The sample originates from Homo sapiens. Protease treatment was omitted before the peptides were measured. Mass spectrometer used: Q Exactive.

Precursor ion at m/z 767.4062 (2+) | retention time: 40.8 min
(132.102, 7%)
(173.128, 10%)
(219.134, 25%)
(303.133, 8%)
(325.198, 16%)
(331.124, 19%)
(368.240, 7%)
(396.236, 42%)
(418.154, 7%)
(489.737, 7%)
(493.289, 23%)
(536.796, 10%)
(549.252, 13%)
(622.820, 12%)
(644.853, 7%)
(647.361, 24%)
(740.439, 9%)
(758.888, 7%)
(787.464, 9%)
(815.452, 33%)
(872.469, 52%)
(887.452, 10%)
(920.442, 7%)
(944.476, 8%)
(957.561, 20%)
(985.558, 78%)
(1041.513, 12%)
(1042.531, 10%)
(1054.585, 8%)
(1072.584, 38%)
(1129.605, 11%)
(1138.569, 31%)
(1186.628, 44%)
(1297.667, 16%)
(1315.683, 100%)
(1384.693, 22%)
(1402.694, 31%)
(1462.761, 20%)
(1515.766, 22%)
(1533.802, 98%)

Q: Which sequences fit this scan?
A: APRAPPGPAGLSGGESL - firm

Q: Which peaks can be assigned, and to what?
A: 1315.683 = b(15)+; 1533.802 = parent+; 985.558 = b(11)+; 872.469 = b(10)+; 1186.628 = b(14)+; 396.236 = b(4)+; 1072.584 = b(12)+; 815.452 = b(9)+; 1402.694 = b(16)+; 1138.569 = y(13)+; 219.134 = y(2)+; 647.361 = b(7)+; 493.289 = b(5)+; 1384.693 = b(16)-H2O+; 957.561 = a(11)+; 1462.761 = y(16)+; 331.124 = SGGE internal; 325.198 = b(3)+; 1297.667 = b(15)-H2O+; 549.252 = y(6)+; 1041.513 = y(12)+; 1129.605 = b(13)+; 536.796 = b(12)++; 887.452 = y(10)+; 944.476 = y(11)+; 1054.585 = b(12)-H2O+; 132.102 = y(1)+; 368.240 = a(4)+; 758.888 = parent-NH3++

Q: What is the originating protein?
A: Striatin-4 (STRN4, Q9NRL3), residues 219 to 235.